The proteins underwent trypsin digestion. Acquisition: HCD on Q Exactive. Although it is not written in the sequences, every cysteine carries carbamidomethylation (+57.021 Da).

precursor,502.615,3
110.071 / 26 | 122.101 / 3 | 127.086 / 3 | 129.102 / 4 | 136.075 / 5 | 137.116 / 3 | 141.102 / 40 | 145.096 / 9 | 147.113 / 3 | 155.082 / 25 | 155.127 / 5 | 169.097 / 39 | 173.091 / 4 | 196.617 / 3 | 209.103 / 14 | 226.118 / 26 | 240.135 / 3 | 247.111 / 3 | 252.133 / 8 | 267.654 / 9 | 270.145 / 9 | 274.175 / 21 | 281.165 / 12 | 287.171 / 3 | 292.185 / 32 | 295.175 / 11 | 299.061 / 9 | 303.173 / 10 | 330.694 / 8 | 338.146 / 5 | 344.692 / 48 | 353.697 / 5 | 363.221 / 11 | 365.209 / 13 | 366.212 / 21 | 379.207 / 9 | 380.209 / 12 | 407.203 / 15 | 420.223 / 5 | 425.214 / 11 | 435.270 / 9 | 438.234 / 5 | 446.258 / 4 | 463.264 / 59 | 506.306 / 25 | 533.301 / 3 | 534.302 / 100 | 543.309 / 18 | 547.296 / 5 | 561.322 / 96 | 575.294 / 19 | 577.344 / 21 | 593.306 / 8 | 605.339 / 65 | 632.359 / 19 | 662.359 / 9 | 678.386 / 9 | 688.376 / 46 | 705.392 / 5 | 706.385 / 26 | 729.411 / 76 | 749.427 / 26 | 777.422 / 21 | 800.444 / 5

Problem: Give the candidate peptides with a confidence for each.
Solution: R(+10)GAPAAATAPAPTAHK(+8) 99%

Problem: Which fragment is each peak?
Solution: {"155.127": "y1", "292.185": "y2", "363.221": "y3", "561.322": "y5", "281.165": "y5^2", "632.359": "y6", "729.411": "y7", "365.209": "y7^2", "800.444": "y8", "295.175": "b3", "196.617": "b4^2", "463.264": "b5", "534.302": "b6", "267.654": "b6^2", "605.339": "b7", "303.173": "b7^2", "706.385": "b8", "353.697": "b8^2", "777.422": "b9", "137.116": "y1-H2O", "274.175": "y2-H2O", "446.258": "y4-H2O", "543.309": "y5-H2O", "688.376": "b8-H2O", "344.692": "b8-H2O^2", "380.209": "b9-H2O^2", "435.270": "a5", "506.306": "a6", "577.344": "a7", "678.386": "a8", "749.427": "a9", "141.102": "internal-AP-CO", "145.096": "internal-AT-CO", "155.082": "internal-AT-H2O", "169.097": "internal-AP", "173.091": "internal-AT", "209.103": "internal-AH", "226.118": "internal-GAP", "240.135": "internal-APA", "252.133": "internal-TAP-H2O", "270.145": "internal-TAP", "407.203": "internal-PTAH", "438.234": "internal-PAPTA", "575.294": "internal-PAPTAH", "110.071": "H immonium"}

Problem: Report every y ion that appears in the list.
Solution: y1, y2, y3, y5, y6, y7 and y8.